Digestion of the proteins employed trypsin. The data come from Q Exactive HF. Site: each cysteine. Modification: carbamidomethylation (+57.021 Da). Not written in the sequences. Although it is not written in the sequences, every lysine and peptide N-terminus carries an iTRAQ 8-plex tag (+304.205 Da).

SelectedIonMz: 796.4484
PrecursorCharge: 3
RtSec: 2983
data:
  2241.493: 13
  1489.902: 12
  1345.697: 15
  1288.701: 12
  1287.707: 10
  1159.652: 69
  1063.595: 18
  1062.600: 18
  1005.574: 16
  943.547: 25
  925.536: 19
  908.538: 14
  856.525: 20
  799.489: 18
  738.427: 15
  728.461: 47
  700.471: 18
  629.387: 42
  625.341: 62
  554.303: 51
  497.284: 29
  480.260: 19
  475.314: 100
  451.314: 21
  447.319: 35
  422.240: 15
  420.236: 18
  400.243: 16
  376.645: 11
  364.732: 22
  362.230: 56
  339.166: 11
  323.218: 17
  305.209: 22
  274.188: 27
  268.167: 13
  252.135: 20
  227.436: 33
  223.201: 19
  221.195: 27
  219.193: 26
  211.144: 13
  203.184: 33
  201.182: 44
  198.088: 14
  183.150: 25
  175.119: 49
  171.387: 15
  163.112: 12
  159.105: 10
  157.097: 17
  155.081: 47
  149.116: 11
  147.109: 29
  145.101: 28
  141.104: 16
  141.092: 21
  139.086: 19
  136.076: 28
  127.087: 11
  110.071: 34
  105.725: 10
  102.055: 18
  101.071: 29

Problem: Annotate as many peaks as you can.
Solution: 175.12 y1 +R; 497.28 y5; 554.30 y6 +G; 625.34 y7 +A; 738.43 y8 +I; 908.54 y10 +LG; 1005.57 y11 +P; 1062.60 y12 +G; 1159.65 y13 +P; 1288.70 y14 +E; 1345.70 y15 +G; 362.23 b1 +G; 475.31 b2 +L; 629.39 b4 +PG; 728.46 b5 +V; 799.49 b6 +A; 856.53 b7 +G; 943.55 b8 +S; 480.26 y5-NH3; 925.54 b8-H2O; 447.32 a2; 127.09 internal PG-CO; 155.08 internal PG; 157.10 internal GV; 183.15 internal LP-CO; 211.14 internal LP; 252.14 internal PGP; 268.17 internal LPG; 422.24 internal PGPLG; 102.06 imm. E; 305.21 cleaved tag; 1063.60 y12 13C

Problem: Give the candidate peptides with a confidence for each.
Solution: GLPGVAGSVGEPGPLGIAGPPGAR
Confidence in the match: 99%

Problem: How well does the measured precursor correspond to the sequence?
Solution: Calculation gives m/z 796.4498, hence an error of -1.7 ppm.

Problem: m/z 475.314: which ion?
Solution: The identity of the m/z 475.314 peak is b2: the first 2 residues (GL), charge 1+.

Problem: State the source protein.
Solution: Fibrillar collagen NC1 domain-containing protein (A0A8C2N8B4), residues 554 to 577 (shared; other genes: 1).